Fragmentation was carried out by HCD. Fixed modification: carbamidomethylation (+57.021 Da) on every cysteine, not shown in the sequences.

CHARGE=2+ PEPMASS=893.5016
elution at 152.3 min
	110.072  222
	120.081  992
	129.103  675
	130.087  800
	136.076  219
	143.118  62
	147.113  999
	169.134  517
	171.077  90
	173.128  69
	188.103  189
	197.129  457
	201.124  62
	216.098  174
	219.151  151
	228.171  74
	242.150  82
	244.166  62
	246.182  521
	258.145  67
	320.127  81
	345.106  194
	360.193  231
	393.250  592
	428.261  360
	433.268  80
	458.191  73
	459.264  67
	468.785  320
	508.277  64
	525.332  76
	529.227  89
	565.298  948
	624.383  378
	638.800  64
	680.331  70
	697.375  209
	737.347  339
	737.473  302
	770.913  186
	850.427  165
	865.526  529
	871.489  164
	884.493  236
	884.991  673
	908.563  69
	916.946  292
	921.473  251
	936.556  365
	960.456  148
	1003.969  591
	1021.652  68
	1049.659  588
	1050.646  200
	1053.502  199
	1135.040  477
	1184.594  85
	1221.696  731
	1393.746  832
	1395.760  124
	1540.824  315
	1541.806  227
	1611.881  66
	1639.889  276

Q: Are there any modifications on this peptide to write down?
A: No modification to report.

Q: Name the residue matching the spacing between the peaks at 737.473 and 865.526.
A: With a residue mass of 128.059, glutamine (Q) matches the gap of 128.053.

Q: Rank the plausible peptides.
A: RLGTPVLQALGDGDFVK [secure, 99%]

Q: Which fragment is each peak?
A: 147.113: y1 | 120.081: immonium F | 565.298: y5 | 1393.746: b14 | 130.087: y1-NH3 | 1221.696: b12 | 129.103: y1-H2O | 884.991: precursor-NH3++ | 393.250: y3 | 1049.659: b10 | 865.526: b8 | 246.182: y2 | 169.134: PV-CO internal | 197.129: PV internal | 624.383: b6 | 936.556: b9 | 428.261: b4 | 737.347: y7 | 468.785: b9++ | 1540.824: b15 | 737.473: b7 | 1639.889: b16 | 921.473: y9 | 884.493: precursor-H2O++ | 697.375: b14++ | 345.106: GDGD internal | 770.913: b15++ | 850.427: y8 | 242.150: LQ internal | 320.127: GDF internal | 433.268: b8++ | 525.332: b10++ | 228.171: y2-H2O | 680.331: y6 | 908.563: a9 | 1021.652: a10 | 1611.881: y16-H2O | 508.277: y4

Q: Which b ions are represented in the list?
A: b4, b6, b7, b8, b9, b10, b12, b14, b15 and b16.

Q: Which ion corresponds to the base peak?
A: You are looking at y1 at m/z 147.113, which corresponds to the last residue (K), charge 1+.

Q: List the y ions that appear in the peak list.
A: y1, y2, y3, y4, y5, y6, y7, y8 and y9.